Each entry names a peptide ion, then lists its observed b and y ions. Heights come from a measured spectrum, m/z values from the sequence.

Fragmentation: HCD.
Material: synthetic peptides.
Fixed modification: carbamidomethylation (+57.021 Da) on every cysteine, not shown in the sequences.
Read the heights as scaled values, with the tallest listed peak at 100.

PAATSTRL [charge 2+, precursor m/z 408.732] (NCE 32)
132.102, 1 [y1]
169.097, 37 [b2]
240.134, 9 [b3]
389.251, 3 [y3]
476.283, 12 [y4]
577.330, 27 [y5]
648.367, 83 [y6]
719.405, 100 [y7]

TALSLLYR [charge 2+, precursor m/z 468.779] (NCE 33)
173.092, 48 [b2]
175.119, 18 [y1]
286.176, 5 [b3]
338.182, 10 [y2]
373.208, 2 [b4]
451.266, 21 [y3]
564.350, 25 [y4]
651.382, 100 [y5]
764.466, 86 [y6]
835.504, 11 [y7]

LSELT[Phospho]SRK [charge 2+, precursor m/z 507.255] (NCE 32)
147.113, 22 [y1]
201.123, 100 [b2]
303.214, 12 [y2]
330.166, 37 [b3]
390.246, 70 [y3]
443.250, 11 [b4]
450.713, 91 [y7++]
571.260, 15 [y4]
684.344, 23 [y5]
813.387, 38 [y6]
900.419, 72 [y7]

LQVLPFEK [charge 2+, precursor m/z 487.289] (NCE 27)
147.113, 20 [y1]
242.150, 58 [b2]
276.155, 4 [y2]
341.218, 17 [b3]
423.224, 3 [y3]
430.747, 8 [y7++]
454.302, 2 [b4]
520.277, 65 [y4]
633.361, 30 [y5]
732.429, 100 [y6]
860.488, 9 [y7]

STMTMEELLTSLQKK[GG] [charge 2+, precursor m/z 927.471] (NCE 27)
261.156, 48 [y1]
389.251, 40 [y2]
421.175, 18 [b4]
517.309, 24 [y3]
630.393, 25 [y4]
717.425, 59 [y5]
810.301, 25 [b7]
818.473, 100 [y6]
833.431, 31 [y13++]
923.385, 21 [b8]
931.557, 62 [y7]
1036.469, 21 [b9]
1044.641, 46 [y8]
1173.684, 35 [y9]
1302.726, 53 [y10]
1433.767, 27 [y11]
1534.815, 23 [y12]